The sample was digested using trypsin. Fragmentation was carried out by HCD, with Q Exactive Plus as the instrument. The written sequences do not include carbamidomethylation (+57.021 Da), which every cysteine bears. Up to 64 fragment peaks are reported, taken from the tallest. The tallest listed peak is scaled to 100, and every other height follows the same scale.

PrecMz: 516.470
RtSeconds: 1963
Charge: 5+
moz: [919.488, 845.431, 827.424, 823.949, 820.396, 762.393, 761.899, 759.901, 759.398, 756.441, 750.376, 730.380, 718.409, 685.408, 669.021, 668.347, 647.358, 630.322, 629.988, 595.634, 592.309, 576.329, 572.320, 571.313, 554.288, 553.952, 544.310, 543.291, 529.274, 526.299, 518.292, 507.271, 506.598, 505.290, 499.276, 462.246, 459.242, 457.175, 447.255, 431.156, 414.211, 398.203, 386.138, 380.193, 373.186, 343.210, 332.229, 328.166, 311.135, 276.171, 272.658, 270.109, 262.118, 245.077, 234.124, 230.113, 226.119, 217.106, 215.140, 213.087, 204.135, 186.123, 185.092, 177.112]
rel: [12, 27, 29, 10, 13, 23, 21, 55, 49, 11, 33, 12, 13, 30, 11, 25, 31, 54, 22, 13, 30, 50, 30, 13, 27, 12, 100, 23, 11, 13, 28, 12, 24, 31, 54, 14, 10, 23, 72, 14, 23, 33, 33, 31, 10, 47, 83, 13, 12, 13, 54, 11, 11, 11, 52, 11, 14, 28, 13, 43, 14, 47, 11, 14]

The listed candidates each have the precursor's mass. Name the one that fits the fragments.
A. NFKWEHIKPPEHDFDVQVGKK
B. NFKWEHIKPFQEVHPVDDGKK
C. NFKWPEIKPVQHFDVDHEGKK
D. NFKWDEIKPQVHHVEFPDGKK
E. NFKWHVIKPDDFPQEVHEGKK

Answer: D (NFKWDEIKPQVHHVEFPDGKK).

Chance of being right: 0.99
Interpreted peaks: y3 +GKK = 332.229, y4 +D = 447.255, y5 +P = 544.310, y5++ = 272.658, y8 +VEF = 919.488, y13++ = 759.398, y13+++ = 506.598, y17+++ = 668.347, y18+++ +W = 730.380, b2 +NF = 262.118, b12++ = 761.899, b13+++ +H = 553.952, b15+++ +VE = 629.988, y5-H2O = 526.299, b3-NH3 = 373.186, a2 = 234.124, internal-PDG = 270.109, internal-PDGK = 398.203, internal-WDE = 431.156, internal-PQVH = 462.246, y13++ M+1 = 759.901